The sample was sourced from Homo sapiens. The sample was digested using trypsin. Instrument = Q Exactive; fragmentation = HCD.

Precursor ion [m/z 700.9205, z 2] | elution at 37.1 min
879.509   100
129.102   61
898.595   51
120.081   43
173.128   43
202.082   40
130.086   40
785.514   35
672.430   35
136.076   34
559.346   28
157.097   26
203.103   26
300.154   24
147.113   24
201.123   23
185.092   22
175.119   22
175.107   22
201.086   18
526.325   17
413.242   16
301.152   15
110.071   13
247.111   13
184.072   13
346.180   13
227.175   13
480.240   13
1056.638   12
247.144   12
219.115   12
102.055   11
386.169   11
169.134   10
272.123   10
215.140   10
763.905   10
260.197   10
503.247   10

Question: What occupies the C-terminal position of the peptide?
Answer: Lysine, K.

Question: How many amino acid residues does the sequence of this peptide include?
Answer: The peptide has 13 residues.

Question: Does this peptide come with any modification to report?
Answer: No, there is none to report.

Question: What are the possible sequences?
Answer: TTSNVLIIGELLK (prob. 99%)

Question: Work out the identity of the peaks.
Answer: immonium E (102.055), y1-H2O (129.102), y1-NH3 (130.086), y1 (147.113), a2 (175.107), b2-H2O (185.092), b2 (203.103), y2 (260.197), b3-H2O (272.123), internal IGE (300.154), internal SNV (301.152), b4-H2O (386.169), internal IIGE (413.242), b5 (503.247), y5 (559.346), y6 (672.430), y7 (785.514), y8 (898.595)

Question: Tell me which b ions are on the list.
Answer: b2 and b5.